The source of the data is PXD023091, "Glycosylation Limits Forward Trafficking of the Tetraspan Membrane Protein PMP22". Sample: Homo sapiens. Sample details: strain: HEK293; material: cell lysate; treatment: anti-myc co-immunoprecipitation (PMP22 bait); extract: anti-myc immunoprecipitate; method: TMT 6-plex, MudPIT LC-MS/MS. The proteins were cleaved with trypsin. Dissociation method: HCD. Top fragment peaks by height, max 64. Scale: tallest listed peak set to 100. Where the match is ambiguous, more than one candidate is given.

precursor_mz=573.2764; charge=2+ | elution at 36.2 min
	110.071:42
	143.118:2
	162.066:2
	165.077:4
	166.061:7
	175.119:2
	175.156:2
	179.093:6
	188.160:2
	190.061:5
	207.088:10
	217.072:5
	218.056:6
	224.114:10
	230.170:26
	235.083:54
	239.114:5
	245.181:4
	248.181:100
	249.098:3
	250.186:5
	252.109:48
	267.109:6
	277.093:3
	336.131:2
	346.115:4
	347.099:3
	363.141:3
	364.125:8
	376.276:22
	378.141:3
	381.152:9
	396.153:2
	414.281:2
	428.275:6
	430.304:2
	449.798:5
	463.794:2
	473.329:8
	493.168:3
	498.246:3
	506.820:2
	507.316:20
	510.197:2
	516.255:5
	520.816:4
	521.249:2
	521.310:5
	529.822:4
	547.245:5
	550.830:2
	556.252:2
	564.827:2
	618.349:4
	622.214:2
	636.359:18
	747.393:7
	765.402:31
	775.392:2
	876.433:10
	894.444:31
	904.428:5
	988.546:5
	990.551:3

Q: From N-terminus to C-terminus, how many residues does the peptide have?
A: 7 residues.

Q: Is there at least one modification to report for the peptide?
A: Yes. Present: a TMT 6/10/11-plex tag on K7.

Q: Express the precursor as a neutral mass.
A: 1144.538 Da, calculated as (m/z − 1.00728) × 2.

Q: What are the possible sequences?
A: NHEEEMK(+229.16) (99%)

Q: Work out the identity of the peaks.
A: y1 +K(+229.16) (376.276), y2 +M (507.316), y3 +E (636.359), y4 +E (765.402), y5 +E (894.444), y6²⁺ +H (516.255), b2 +NH (252.109), b3 +E (381.152), b4 +E (510.197), y3-H2O (618.349), y4-H2O (747.393), y5-H2O (876.433), b2-NH3 (235.083), b3-H2O (363.141), b3-NH3 (364.125), b4-NH3 (493.168), b5-NH3 (622.214), a2 (224.114), int HE-CO (239.114), int HE-H2O (249.098), int HE (267.109), int HEE-H2O (378.141), int HEE (396.153), immonium H (110.071), intact tag (230.170)

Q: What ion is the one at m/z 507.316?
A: The ion y2 gives the peak at m/z 507.316; it corresponds to the last 2 residues (MK), charge 1+.

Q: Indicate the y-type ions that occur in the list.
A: y1, y2, y3, y4, y5 and y6.

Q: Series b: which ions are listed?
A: b2, b3 and b4.

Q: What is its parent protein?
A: Keratin, type I cytoskeletal 24 (KRT24, Q2M2I5), residues 282 to 288 (not unique: other genes encoding it, 5).